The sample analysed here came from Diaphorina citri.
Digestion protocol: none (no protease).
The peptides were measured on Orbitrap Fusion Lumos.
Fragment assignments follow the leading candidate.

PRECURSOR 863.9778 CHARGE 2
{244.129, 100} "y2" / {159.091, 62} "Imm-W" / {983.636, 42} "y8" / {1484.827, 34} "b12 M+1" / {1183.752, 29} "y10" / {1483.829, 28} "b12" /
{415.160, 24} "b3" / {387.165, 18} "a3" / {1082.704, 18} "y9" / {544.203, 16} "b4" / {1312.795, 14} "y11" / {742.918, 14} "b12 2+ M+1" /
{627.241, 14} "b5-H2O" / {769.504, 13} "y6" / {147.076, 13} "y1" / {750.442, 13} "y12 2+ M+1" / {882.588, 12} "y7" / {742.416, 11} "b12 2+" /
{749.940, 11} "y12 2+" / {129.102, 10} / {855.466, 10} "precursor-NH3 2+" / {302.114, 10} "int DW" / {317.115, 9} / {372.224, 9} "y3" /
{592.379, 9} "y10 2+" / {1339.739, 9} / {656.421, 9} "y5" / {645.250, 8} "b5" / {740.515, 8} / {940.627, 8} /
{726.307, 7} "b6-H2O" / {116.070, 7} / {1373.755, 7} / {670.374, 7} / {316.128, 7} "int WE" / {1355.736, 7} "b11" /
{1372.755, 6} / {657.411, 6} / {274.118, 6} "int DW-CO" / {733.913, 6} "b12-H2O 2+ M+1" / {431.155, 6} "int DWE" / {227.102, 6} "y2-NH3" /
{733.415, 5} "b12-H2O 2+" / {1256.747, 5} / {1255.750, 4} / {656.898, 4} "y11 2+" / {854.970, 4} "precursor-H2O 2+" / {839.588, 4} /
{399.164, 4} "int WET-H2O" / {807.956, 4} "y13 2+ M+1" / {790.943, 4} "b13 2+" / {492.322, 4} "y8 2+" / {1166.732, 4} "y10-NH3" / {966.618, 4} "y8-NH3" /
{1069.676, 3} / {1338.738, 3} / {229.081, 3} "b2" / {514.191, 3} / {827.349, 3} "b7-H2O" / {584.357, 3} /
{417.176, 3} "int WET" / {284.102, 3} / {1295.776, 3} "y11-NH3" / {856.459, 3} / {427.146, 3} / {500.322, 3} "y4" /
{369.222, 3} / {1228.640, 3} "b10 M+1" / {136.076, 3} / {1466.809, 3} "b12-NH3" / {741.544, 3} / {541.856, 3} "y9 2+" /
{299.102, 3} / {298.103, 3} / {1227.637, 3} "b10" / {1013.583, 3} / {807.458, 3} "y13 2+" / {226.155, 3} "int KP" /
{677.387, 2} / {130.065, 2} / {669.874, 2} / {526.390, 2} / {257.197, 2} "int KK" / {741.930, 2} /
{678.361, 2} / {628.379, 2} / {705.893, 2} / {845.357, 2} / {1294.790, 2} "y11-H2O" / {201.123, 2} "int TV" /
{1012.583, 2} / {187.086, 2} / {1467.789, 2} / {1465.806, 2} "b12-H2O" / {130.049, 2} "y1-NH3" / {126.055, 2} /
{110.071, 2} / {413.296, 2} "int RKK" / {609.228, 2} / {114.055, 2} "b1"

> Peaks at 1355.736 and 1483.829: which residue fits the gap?
A gap of 128.093 fits lysine (K), residue mass 128.095.

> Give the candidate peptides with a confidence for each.
[Acetyl]-ADWETVTILRKKPQ (confident)

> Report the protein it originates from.
Endothelial differentiation-related factor 1 homolog (LOC103513642, A0A1S3D8M3), residues 2 to 15 (not unique: other genes encoding it, 1).

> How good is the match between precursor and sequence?
The m/z calculates to 863.9780, so the error is -0.2 ppm.

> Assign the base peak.
m/z 244.129: y2, the last 2 residues (PQ), charge 1+.